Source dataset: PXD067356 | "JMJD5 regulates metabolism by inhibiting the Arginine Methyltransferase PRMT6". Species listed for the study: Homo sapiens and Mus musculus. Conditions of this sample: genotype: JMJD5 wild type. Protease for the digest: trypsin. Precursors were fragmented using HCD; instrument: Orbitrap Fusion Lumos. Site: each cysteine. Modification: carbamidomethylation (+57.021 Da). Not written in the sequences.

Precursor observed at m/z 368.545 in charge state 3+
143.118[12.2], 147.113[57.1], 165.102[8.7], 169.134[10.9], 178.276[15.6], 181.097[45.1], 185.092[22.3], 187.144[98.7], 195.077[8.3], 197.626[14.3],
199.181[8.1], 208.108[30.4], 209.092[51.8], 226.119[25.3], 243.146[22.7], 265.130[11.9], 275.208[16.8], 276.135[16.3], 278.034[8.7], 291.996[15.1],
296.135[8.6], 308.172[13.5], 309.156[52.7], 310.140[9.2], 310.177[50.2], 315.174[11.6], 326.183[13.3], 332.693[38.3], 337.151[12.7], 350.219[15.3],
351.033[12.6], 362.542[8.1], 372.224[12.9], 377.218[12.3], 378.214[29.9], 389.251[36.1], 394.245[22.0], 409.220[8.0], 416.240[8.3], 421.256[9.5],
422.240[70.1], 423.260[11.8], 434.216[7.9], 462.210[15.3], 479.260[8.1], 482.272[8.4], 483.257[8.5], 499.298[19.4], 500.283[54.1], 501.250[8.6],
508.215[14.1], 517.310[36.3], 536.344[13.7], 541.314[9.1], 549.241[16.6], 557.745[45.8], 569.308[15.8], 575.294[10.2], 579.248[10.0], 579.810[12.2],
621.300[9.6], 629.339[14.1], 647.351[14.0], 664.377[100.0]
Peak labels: y1 +K (147.113); y2 +K (275.208); y3 +N (389.251); y4 +Q (517.310); y5 +F (664.377); y5++ (332.693); b2 +QP (226.119); b8++ (479.260); y3-NH3 (372.224); y4-H2O (499.298); y4-NH3 (500.283); y5-NH3 (647.351); b2-H2O (208.108); b2-NH3 (209.092); b3-H2O (309.156); b3-NH3 (310.140); b4-H2O (422.240); b5-H2O (569.308); precursor-H2O+++ (362.542); int(NK) (243.146); int(FQ) (276.135)
Peptide matches: {"QPTIFQNKK": "near certain, 99%"}
Formula: C50H82N14O14
Theoretical neutral mass: 1102.6135 Da
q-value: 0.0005
Neutral mass: 1102.613 Da